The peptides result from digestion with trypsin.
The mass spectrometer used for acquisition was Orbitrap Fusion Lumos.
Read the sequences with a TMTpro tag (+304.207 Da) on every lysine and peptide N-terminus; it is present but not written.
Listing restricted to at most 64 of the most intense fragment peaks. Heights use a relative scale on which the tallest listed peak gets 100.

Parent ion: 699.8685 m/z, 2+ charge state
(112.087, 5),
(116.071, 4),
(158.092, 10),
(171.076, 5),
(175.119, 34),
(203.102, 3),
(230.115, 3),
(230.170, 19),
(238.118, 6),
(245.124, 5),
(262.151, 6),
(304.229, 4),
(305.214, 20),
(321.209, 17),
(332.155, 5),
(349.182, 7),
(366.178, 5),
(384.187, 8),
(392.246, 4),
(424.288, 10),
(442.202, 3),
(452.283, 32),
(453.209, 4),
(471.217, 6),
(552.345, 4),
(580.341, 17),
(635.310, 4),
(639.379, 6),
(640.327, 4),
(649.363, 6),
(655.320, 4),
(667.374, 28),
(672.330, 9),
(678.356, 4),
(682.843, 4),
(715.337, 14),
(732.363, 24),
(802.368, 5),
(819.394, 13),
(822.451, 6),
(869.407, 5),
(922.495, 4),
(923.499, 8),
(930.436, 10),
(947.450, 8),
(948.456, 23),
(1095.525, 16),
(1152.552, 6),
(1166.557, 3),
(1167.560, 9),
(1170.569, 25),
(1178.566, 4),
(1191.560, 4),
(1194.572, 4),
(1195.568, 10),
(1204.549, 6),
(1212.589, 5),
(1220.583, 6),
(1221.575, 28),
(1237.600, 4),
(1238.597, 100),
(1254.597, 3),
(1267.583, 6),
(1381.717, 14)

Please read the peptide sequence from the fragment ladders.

The precursor m/z of 699.8685 at charge 2+ translates to a neutral mass of 1397.722 Da.

From the C-terminus, the y series, with water plus one proton (19.018) as its origin:
y1 175.119: +156.101 = R
y2 262.151: +87.032 = S
y3 349.182: +87.031 = S
y? 635.310: +286.128 = an unassigned stretch
y? 732.363: +97.053 = P
y? 819.394: +87.031 = S
y? 947.450: +128.056 = Q
From the last y ion up to MH+: 451.28 = F with the terminal +304.21

b series, N-terminal residue first, counted from a proton (1.007):
b1 452.283: +451.276 = F with the terminal +304.21
b2 580.341: +128.058 = Q
b3 667.374: +87.033 = S
b? 922.495: +255.121 = an unassigned stretch

The complement of y 635.310 lies 158.07 from b 922.495: tentatively A + S, or G + T, order unknown
The complement of y 349.182 lies 128.06 from b 922.495: Q

Together the steps give FQSP<158.07>QSSR, with each open stretch written as its mass.

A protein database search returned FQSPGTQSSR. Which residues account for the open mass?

GT weighs 158.069, for the gap of 158.07.
The whole peptide comes to 1397.722 Da, against 1397.722 measured.

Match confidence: very strong, 99%
Ion assignments: Imm-R-NH3 = 112.087, y1-NH3 = 158.092, y1 = 175.119, y2-NH3 = 245.124, y2 = 262.151, intact tag = 305.214, y3-NH3 = 332.155, y3 = 349.182, int(PGTQ) = 384.187, a1 = 424.288, b1 = 452.283, int(PGTQS) = 471.217, a2 = 552.345, b2 = 580.341, y6 = 635.310, a3 = 639.379, b3-H2O = 649.363, b3 = 667.374, y7-NH3 = 715.337, y7 = 732.363, y8-NH3 = 802.368, y8 = 819.394, b6 = 922.495, y9 = 947.450